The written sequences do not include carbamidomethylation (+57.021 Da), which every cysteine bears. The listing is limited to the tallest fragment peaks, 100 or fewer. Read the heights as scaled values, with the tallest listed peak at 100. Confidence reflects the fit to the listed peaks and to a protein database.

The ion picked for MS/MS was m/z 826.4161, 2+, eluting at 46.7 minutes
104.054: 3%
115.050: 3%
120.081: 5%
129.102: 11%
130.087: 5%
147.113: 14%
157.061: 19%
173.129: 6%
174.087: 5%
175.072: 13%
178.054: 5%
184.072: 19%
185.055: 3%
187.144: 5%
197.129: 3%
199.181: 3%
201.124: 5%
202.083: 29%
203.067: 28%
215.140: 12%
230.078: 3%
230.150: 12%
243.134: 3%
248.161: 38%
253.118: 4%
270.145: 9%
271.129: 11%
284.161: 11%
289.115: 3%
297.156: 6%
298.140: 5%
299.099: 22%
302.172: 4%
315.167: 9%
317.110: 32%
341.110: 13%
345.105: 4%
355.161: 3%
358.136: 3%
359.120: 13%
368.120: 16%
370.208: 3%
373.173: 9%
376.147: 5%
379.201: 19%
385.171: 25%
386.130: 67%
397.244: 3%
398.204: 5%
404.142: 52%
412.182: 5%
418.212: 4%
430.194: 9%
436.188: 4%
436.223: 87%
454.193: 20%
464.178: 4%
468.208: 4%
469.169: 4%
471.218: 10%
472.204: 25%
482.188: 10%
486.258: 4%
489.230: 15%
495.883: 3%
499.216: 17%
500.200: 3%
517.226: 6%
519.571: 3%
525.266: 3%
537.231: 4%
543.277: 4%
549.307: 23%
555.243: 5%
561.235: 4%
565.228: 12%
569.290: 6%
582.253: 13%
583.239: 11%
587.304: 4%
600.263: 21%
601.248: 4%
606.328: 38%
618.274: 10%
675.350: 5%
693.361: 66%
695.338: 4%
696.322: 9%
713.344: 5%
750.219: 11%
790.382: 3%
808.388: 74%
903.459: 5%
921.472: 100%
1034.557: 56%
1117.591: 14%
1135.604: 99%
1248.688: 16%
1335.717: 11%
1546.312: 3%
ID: SDNSLTIIDSGIGMTK (99%)
Mods: none; Mass error: +2.5 ppm; Matched intensity: 77%; Bonds covered: 14 of 15; Observed mass: 1650.818 Da; Order not shown by the fragments: S1-D2
Assigned peaks: 104.05 -> imm M | 129.10 -> y1-H2O | 130.09 -> y1-NH3 | 147.11 -> y1 | 173.13 -> internal SL-CO | 174.09 -> internal NS-CO | 175.07 -> a2 | 184.07 -> internal NS-H2O | 185.06 -> b2-H2O | 187.14 -> internal LT-CO | 197.13 -> internal LT-H2O | 201.12 -> internal SL | 202.08 -> internal NS | 203.07 -> b2 | 215.14 -> internal LT | 230.08 -> internal DN | 230.15 -> y2-H2O | 248.16 -> y2 | 284.16 -> internal SLT-H2O | 289.12 -> a3 | 297.16 -> internal NSL-H2O | 299.10 -> b3-H2O | 302.17 -> internal SLT | 315.17 -> internal NSL | 317.11 -> b3 | 373.17 -> internal IDSG | 376.15 -> a4 | 379.20 -> y3 | 386.13 -> b4-H2O | 404.14 -> b4 | 418.21 -> y4-H2O | 430.19 -> internal DNSL | 436.22 -> y4 | 489.23 -> a5 | 499.22 -> b5-H2O | 500.20 -> b5-NH3 | 517.23 -> b5 | 549.31 -> y5 | 600.26 -> b6-H2O | 601.25 -> b6-NH3 | 606.33 -> y6 | 618.27 -> b6 | 675.35 -> y7-H2O | 693.36 -> y7 | 713.34 -> b7-H2O | 790.38 -> y8-H2O | 808.39 -> y8 | 903.46 -> y9-H2O | 921.47 -> y9 | 1034.56 -> y10 | 1117.59 -> y11-H2O | 1135.60 -> y11 | 1248.69 -> y12 | 1335.72 -> y13

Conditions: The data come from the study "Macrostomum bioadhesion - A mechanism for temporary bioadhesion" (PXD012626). Sample species: Macrostomum lignano. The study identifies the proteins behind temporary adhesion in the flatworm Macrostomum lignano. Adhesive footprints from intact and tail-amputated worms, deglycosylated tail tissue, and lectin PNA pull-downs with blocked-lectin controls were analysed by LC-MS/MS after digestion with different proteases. Conditions of this sample: strain: DV1; material: tail tissue; extract: deglycosylated. Protease used: trypsin. Fragmentation was carried out by HCD, with Q Exactive as the instrument.